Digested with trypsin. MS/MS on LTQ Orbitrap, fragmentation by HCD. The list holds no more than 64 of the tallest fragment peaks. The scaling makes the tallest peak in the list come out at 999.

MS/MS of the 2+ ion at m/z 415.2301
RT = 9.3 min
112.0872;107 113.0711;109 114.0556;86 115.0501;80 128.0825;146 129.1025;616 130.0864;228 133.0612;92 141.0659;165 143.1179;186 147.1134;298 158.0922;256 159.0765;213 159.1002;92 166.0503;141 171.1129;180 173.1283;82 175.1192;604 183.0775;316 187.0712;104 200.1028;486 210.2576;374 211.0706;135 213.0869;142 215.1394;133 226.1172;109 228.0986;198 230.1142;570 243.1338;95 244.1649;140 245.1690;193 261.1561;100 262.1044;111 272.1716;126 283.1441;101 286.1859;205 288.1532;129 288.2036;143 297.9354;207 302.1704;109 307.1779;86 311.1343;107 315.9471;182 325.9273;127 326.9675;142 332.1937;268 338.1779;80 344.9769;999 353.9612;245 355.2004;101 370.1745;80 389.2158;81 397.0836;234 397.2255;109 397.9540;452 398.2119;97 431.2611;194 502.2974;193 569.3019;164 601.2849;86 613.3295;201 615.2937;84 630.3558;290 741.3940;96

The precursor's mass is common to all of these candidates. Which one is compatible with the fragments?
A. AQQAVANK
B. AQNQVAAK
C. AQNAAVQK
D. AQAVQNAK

A (AQQAVANK).

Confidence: 99%
Ion assignments:
129.1025,y1-H2O
200.1028,b2
183.0775,b2-NH3
147.1134,y1
630.3558,y6
332.1937,y3
130.0864,y1-NH3
613.3295,y6-NH3
431.2611,y4
502.2974,y5
569.3019,b6
311.1343,b3-NH3
261.1561,y2
741.3940,y7-NH3